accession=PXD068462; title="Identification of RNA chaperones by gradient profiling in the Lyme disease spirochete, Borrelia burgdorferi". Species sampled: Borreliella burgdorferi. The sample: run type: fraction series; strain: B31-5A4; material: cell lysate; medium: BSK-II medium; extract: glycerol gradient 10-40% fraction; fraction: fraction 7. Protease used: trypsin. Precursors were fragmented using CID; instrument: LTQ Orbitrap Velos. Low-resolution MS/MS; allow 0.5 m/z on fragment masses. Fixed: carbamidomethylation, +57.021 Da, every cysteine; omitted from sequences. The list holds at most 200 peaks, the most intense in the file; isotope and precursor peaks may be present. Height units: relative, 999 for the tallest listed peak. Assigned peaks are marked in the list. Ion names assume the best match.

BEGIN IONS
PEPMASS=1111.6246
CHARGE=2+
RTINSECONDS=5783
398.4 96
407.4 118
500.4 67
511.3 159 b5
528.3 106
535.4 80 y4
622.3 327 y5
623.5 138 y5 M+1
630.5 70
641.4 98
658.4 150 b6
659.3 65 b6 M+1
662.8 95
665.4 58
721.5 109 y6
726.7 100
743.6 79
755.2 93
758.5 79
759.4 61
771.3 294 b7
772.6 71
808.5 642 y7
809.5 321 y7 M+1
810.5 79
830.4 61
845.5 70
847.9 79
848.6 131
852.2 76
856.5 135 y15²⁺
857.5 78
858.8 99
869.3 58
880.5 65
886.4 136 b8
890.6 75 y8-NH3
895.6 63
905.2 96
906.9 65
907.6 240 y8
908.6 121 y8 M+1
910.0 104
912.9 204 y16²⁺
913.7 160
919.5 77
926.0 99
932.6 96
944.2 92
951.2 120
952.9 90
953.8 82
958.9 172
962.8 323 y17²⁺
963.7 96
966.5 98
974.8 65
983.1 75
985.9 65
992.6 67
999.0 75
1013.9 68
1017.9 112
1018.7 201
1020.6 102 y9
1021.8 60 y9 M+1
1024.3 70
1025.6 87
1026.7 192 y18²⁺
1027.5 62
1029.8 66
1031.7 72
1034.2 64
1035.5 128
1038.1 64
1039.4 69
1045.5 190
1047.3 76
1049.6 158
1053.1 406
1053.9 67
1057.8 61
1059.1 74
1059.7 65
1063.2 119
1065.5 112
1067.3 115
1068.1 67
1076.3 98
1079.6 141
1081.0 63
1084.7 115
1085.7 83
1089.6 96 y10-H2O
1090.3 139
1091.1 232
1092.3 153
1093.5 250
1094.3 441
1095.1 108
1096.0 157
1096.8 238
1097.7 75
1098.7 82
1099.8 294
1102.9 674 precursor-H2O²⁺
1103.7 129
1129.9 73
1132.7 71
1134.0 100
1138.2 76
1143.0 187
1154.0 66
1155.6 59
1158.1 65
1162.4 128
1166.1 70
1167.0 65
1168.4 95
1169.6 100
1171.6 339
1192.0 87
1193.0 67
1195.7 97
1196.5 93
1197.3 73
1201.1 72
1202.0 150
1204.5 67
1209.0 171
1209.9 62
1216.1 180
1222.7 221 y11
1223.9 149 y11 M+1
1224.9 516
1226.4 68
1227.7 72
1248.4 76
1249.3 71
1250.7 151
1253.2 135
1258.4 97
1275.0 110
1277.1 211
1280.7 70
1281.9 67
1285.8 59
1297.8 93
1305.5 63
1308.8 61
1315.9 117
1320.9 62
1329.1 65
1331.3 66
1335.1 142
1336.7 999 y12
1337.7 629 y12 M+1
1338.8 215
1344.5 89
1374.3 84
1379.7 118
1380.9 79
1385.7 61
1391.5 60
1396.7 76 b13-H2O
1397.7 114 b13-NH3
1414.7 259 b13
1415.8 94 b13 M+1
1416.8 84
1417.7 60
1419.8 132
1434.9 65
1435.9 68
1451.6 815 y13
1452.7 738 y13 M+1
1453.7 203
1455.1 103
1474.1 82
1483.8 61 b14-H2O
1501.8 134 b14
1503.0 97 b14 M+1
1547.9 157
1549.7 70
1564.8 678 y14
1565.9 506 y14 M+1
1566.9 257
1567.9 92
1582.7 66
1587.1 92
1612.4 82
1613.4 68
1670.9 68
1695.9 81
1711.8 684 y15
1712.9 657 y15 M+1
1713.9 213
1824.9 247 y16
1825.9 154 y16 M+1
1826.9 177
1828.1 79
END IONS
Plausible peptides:
- GIQVLFLDNDSLVSVSKFIK (near certain)
Calculated monoisotopic mass: 2221.2358 Da | Bond coverage: 14 of 19 | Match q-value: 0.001 | Stretches of unproven order: G1-I2, D10-S11, K17-K20